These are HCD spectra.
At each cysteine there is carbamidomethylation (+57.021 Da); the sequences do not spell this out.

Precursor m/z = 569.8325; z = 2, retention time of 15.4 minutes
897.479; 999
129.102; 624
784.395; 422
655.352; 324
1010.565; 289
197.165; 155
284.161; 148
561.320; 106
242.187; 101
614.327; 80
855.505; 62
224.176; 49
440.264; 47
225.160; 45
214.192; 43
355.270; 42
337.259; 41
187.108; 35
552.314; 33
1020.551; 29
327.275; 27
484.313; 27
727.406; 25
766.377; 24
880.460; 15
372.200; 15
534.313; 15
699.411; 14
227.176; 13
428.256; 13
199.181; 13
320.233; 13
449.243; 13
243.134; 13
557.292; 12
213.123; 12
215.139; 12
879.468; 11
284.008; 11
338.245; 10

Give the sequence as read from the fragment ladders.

Taking the precursor at m/z 569.8325 with its charge of 2+, we get a neutral mass of 1137.650 Da.

y-ion series, C-terminus onward, starting at 19.018 (water plus a proton):
y2 187.108: +168.090 = perhaps A + P (order unknown)
y3 284.161: +97.053 = P
y4 440.264: +156.103 = R
y6 655.352: +215.088 = perhaps N + T, or Q + S (order unknown)
y7 784.395: +129.043 = E
y8 897.479: +113.084 = L/I
y9 1010.565: +113.086 = L/I
Gap between the last y ion and the whole peptide (MH+): 128.09 = K

The b series goes from the N-terminus, and its starting value is a proton (1.007):
b2 242.187: +241.180 = perhaps K + L/I (order unknown)
b3 355.270: +113.083 = L/I
b4 484.313: +129.043 = E
b6 699.411: +215.098 = perhaps N + T, or Q + S (order unknown)
b7 855.505: +156.094 = R
Beyond the last b ion, up to the whole peptide (MH+, less water): 265.14 = perhaps H + K (order unknown)

That gives KLLE<215.098>RP<168.090>; these steps do not settle the rest. L stands for leucine or isoleucine, which have the same mass.

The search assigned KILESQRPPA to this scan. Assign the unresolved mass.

SQ weighs 215.091, for the gap of 215.098.
PA weighs 168.090, for the gap of 168.090.
Its calculated mass is 1137.651 Da, and the precursor gives 1137.650.

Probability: 99%
Peak labels:
* 187.11 = y2
* 199.18 = int IL-CO
* 214.19 = a2
* 215.14 = int LE-CO
* 224.18 = b2-H2O
* 225.16 = b2-NH3
* 227.18 = int IL
* 242.19 = b2
* 243.13 = int LE
* 284.16 = y3
* 327.28 = a3
* 337.26 = b3-H2O
* 338.25 = b3-NH3
* 355.27 = b3
* 372.20 = int SQR
* 428.26 = b7 2+
* 440.26 = y4
* 449.24 = y8 2+
* 484.31 = b4
* 561.32 = prec-NH3 2+
* 655.35 = y6
* 699.41 = b6
* 784.40 = y7
* 855.51 = b7
* 879.47 = y8-H2O
* 880.46 = y8-NH3
* 897.48 = y8
* 1010.57 = y9